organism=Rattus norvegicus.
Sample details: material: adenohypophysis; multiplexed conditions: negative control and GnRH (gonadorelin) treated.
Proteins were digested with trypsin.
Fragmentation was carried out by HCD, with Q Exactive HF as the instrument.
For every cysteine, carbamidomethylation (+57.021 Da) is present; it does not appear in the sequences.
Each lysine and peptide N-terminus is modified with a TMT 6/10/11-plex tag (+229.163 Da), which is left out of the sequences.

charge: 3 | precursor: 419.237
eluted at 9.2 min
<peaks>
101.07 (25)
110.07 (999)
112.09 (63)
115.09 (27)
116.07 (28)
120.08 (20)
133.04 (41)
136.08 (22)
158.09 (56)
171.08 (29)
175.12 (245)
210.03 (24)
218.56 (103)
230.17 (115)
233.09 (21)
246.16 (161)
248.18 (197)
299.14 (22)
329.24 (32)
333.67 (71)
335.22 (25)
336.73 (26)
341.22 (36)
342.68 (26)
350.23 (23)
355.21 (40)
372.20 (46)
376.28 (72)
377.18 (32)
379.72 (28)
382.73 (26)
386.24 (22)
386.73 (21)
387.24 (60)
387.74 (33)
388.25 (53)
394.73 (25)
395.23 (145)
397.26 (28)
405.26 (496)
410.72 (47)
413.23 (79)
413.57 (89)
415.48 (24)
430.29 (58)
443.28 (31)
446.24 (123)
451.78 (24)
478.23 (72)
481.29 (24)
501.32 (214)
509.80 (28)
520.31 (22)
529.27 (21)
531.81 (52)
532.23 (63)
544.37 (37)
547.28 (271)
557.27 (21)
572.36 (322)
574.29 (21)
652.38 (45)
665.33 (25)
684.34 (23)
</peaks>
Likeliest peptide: VTAAHTAEAR (99%)
Modified residues: only the fixed ones
Molecular formula: C50[13C]4H91N16[15N]O17
Intensity explained: 57%
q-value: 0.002
Source protein: Transcription factor E4F1 (E4f1, F1MAM9)
Residues the ladder does not order: A7-E8
Peak identities:
<peaks>
101.07 (25) "?"
110.07 (999) "immonium H"
112.09 (63) "immonium R-NH3"
115.09 (27) "?"
116.07 (28) "?"
120.08 (20) "?"
133.04 (41) "?"
136.08 (22) "?"
158.09 (56) "y1-NH3"
171.08 (29) "?"
175.12 (245) "y1"
210.03 (24) "?"
218.56 (103) "?"
230.17 (115) "intact tag"
233.09 (21) "?"
246.16 (161) "y2"
248.18 (197) "?"
299.14 (22) "?"
329.24 (32) "b1"
333.67 (71) "y6-H2O^2+"
335.22 (25) "?"
336.73 (26) "?"
341.22 (36) "?"
342.68 (26) "y6^2+"
350.23 (23) "?"
355.21 (40) "b5^2+"
372.20 (46) "?"
376.28 (72) "?"
377.18 (32) "?"
379.72 (28) "?"
382.73 (26) "?"
386.24 (22) "?"
386.73 (21) "?"
387.24 (60) "?"
387.74 (33) "?"
388.25 (53) "?"
394.73 (25) "?"
395.23 (145) "?"
397.26 (28) "?"
405.26 (496) "?"
410.72 (47) "?"
413.23 (79) "p-H2O^3+"
413.57 (89) "p-H2O^3+ 13C"
415.48 (24) "?"
430.29 (58) "b2"
443.28 (31) "?"
446.24 (123) "y4"
451.78 (24) "?"
478.23 (72) "?"
481.29 (24) "?"
501.32 (214) "b3"
509.80 (28) "?"
520.31 (22) "?"
529.27 (21) "y5-H2O"
531.81 (52) "?"
532.23 (63) "?"
544.37 (37) "a4"
547.28 (271) "y5"
557.27 (21) "?"
572.36 (322) "b4"
574.29 (21) "?"
652.38 (45) "?"
665.33 (25) "?"
684.34 (23) "y6"
</peaks>